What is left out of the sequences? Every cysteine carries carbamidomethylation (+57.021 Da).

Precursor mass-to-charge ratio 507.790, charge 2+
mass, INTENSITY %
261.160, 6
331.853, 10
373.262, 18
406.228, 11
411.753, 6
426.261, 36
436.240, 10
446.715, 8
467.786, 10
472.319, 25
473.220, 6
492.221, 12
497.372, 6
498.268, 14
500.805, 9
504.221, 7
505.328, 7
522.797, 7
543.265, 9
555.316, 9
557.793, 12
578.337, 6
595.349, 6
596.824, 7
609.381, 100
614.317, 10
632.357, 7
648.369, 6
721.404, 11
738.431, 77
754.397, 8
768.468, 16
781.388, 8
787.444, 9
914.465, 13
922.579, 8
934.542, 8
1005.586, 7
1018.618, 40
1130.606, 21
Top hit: YLEHVVVR
Match probability: 99%
Modified residues: none | Chemical formula: C47H75N13O12 | Calculated monoisotopic mass: 1013.5658 Da | Cleavages seen: 5 of 7 | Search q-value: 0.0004 | Observed mass: 1013.565 Da | Residues the ladder does not order: V6-R8
Identified fragments:
373.262: y(3)
426.261: y(7)²⁺
472.319: y(4)
543.265: b(4)
609.381: y(5)
721.404: y(6)-NH3
738.431: y(6)

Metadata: The sample material stems from Homo sapiens. Protease for the digest: trypsin. Run on maXis.